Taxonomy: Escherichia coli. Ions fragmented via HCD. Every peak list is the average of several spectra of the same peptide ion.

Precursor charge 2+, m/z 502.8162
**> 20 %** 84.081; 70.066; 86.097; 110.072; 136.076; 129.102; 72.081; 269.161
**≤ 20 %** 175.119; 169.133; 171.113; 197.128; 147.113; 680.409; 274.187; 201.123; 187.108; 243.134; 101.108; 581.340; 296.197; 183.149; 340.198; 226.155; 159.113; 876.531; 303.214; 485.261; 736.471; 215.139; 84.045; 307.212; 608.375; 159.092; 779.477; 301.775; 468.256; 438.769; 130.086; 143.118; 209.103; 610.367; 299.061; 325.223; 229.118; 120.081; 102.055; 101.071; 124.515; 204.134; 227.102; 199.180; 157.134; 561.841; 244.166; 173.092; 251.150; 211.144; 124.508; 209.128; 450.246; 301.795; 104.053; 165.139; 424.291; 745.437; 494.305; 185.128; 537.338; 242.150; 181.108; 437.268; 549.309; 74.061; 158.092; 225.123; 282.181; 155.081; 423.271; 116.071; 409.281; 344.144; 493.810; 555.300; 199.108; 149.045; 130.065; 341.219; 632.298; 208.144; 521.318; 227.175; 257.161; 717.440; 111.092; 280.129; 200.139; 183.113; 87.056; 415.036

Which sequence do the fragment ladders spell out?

The neutral mass calculated from the precursor m/z 502.8162 and charge 2+ is 1003.618 Da.

y series, C-terminal end first, starting from the mass of water plus a proton (19.018):
y2 269.161: +250.143 = a gap consistent with H + L/I
y3 340.198: +71.037 = A
y4 468.256: +128.058 = Q
y5 581.340: +113.084 = L/I
y6 680.409: +99.069 = V
y7 779.477: +99.068 = V
y8 876.531: +97.054 = P
Beyond the last y ion, up to the whole peptide (MH+): 128.09 = K

b ions read from the N-terminal end; the starting point is a proton (1.007):
b2 226.155: +225.148 = a gap consistent with K + P
b3 325.223: +99.068 = V
b4 424.291: +99.068 = V
b? 736.471: +312.180 = a stretch that the mass alone does not identify
Gap from the last b ion to MH+ - H2O: 250.14 = a gap consistent with H + L/I

These steps get as far as KPVVLQA<250.143>, leaving the gaps open. Leu and Ile weigh the same, so both are written L.

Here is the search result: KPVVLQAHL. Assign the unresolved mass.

HL weighs 250.143, for the gap of 250.143.
Total: 1003.618 Da calculated, 1003.618 Da from the precursor.

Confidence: secure, 99%
Peak identities:
269.161 y2
340.198 y3
468.256 y4
581.340 y5
680.409 y6
779.477 y7
876.531 y8
438.769 y8(2+)
226.155 b2
325.223 b3
424.291 b4
736.471 b7
437.268 b8(2+)
251.150 y2-18
450.246 y4-18
208.144 b2-18
209.128 b2-17
307.212 b3-18
204.134 b4-17(2+)
101.108 a1
493.810 p-18(2+)
494.305 p-17(2+)
296.197 int PVV
341.219 int VLQ
409.281 int PVVL
537.338 int PVVLQ
608.375 int PVVLQA
70.066 imm. P
72.081 imm. V
84.045 imm. Q-17
84.081 imm. K-17
86.097 imm. L/I
101.071 imm. Q
110.072 imm. H